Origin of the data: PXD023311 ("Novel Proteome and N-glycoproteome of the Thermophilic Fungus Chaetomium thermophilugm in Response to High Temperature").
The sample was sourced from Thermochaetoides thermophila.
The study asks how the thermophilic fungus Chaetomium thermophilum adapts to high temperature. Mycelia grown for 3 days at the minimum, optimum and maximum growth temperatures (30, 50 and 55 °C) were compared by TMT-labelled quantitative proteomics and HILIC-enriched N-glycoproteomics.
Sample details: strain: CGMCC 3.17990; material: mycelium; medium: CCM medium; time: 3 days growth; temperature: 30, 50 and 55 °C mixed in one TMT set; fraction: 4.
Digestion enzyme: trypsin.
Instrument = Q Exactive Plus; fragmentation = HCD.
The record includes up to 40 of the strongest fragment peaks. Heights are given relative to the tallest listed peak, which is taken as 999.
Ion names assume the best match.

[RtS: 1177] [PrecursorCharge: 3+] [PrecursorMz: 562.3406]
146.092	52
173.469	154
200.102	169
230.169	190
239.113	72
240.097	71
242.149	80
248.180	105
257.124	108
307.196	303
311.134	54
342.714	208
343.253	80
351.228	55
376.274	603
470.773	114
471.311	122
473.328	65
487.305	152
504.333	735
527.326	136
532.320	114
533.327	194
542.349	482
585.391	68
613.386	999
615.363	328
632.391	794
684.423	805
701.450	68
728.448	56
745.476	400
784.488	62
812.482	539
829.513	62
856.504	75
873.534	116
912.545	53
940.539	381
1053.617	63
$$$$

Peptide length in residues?
The peptide is 11 residues long.

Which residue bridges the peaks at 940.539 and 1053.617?
gap=113.078; residue=leucine or isoleucine (L/I); residue mass=113.084

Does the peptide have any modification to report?
Yes, the peptide is modified: a TMT 6/10/11-plex tag on the N-terminus and a TMT 6/10/11-plex tag on K11.

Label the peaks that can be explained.
376.274,y1
504.333,y2
632.391,y3
745.476,y4
873.534,y5
343.253,b1
471.311,b2
542.349,b3
613.386,b4
684.423,b5
812.482,b6
940.539,b7
1053.617,b8
487.305,y2-NH3
615.363,y3-NH3
728.448,y4-NH3
856.504,y5-NH3
585.391,a4
784.488,a6
912.545,a7
200.102,int(QA)
242.149,int(QL)
257.124,int(QQ)
230.169,tag ion

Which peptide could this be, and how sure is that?
(tmt)-IQAAAQQLQQK(tmt), 0.99